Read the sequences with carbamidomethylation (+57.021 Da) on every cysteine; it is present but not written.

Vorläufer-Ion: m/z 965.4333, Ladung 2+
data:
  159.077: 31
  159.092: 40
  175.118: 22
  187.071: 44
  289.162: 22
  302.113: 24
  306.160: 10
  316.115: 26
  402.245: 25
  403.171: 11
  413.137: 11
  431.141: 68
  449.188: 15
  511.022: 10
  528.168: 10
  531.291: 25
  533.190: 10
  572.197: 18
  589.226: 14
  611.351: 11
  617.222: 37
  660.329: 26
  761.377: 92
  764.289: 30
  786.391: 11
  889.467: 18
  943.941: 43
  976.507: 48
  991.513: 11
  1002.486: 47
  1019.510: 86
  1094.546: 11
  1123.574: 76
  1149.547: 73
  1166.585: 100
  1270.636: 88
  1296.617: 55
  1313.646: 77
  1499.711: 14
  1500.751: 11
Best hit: DAEDWFFSK(+43.01)TEELNR (confidence 0.85)
Mass error: -1.0 ppm; Matched intensity: 70%; Cleavages seen: 12 of 14; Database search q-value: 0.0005; Source protein: Keratin, type I cytoskeletal 17 (KRT17, Q04695); Position in protein: 270-284; Protein's organism: Homo sapiens; Residues whose order the peaks leave open: D1-A2, S8-K9
Fragment matches:
mz,ion
159.077,a2
159.092,imm. W
175.118,y1
187.071,b2
289.162,y2
302.113,int DW
316.115,b3
402.245,y3
431.141,b4
531.291,y4
589.226,a5
617.222,b5
660.329,y5
761.377,y6
764.289,b6
1002.486,y8-17
1019.510,y8
1149.547,y9-17
1166.585,y9
1296.617,y10-17
1313.646,y10
1499.711,y11

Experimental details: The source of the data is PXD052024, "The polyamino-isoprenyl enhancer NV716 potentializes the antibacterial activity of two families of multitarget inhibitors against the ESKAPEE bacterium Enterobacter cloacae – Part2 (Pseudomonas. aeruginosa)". Taxon: Pseudomonas aeruginosa BWHPSA046. Recorded for this sample: strain: PAO1; material: total cell lysate; extract: streptavidin enrichment of desthiobiotin-clicked proteins. The digest was prepared with trypsin. Source instrument: Q Exactive Plus. Fragments with a clear isotope pattern were recalculated as singly charged ions.